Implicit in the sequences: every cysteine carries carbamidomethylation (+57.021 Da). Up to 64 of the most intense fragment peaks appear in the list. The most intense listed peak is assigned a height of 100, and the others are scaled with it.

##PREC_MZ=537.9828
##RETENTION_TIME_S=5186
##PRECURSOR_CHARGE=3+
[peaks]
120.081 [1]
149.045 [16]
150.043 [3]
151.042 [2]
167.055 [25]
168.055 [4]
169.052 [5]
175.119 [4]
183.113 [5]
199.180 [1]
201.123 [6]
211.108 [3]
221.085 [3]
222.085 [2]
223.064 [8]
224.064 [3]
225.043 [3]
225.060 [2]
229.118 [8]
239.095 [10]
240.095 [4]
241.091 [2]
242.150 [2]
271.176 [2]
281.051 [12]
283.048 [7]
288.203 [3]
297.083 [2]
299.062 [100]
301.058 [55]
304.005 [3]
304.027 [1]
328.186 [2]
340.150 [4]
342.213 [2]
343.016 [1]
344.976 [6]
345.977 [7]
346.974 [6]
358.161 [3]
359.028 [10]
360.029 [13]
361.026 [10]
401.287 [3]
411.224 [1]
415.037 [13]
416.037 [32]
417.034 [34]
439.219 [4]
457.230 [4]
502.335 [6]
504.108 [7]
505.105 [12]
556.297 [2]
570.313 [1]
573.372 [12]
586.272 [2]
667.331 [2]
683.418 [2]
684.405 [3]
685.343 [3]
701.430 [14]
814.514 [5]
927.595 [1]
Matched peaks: {"y1+": 175.119, "a2+": 201.123, "b2-H2O+": 211.108, "b2+": 229.118, "y2-NH3+": 271.176, "y2+": 288.203, "b3-H2O+": 340.150, "y6-H2O++": 342.213, "b3+": 358.161, "y3+": 401.287, "b4-H2O+": 439.219, "b4+": 457.230, "y4+": 502.335, "b5+": 556.297, "y5+": 573.372, "b6-H2O+": 667.331, "y6-H2O+": 683.418, "y6-NH3+": 684.405, "b6+": 685.343, "y6+": 701.430, "y7+": 814.514, "y8+": 927.595}
Putative peptide: EVEVVEIIQATIIR [high]
Chemical formula: C72H126N18O23; Matched intensity: 18%; Bonds covered: 12 of 13; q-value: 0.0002; Protein: Major vault protein (MVP, Q14764); Neutral mass: 1610.927 Da; Residues the ladder does not order: E1-V2

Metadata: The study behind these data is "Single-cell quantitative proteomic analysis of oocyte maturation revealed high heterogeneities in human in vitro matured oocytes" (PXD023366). The specimen is from Homo sapiens. Single oocytes lysed in RapiGest, reduced with DTT, alkylated with iodoacetamide, digested with trypsin, desalted on StageTips; label-free LC-MS/MS on a Q Exactive HF. Recorded for this sample: material: oocyte (single cell); time: metaphase II; treatment: in vivo maturation. For digestion, trypsin was used. Instrument: Q Exactive HF (fragmentation by HCD).